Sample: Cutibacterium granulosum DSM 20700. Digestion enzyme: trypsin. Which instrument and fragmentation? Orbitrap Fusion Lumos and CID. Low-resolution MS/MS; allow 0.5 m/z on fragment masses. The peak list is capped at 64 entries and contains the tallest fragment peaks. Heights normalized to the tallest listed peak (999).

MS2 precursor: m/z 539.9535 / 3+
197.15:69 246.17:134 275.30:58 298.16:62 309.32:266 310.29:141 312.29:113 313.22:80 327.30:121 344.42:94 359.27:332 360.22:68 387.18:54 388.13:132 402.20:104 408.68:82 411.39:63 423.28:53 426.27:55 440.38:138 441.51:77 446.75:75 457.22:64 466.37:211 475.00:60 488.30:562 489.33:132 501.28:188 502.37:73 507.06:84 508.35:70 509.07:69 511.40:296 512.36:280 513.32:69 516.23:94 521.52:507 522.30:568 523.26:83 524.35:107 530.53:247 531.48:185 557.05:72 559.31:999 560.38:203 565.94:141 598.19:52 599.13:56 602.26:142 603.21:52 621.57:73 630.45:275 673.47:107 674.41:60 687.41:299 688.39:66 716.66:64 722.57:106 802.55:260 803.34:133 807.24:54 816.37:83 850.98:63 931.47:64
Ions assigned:
246.17: y2 +AR
359.27: y3 +I
488.30: y4 +E
559.31: y5 +A
687.41: y6 +Q
344.42: y6 2+
816.37: y7 +E
408.68: y7 2+
388.13: b4
501.28: b5 +L
602.26: b6 +T
673.47: b7 +A
802.55: b8 +E
402.20: b8 2+
931.47: b9 +E
466.37: b9 2+
530.53: b10 2+ +Q
565.94: b11 2+ +A
630.45: b12 2+ +E
722.57: b14 2+ +IA
457.22: b9-H2O 2+
521.52: b10-H2O 2+
489.33: y4 13C
502.37: b5 13C
560.38: y5 13C
603.21: b6 13C
674.41: b7 13C
688.39: y6 13C
Interpretation: KSTALTAEEQAEIAR
Est. probability: 0.99
PTMs: none
Calculated monoisotopic mass: 1616.8370 Da
Precursor error: +1.1 ppm
Matched intensity: 59%
Backbone bonds with an ion: 11 of 14
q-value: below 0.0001
Protein: Fatty acid ABC transporter ATP-binding/permease protein (L860_09395, A0A9X5R0K6)
Precursor neutral mass: 1616.839 Da
Order taken from the database: K1-A4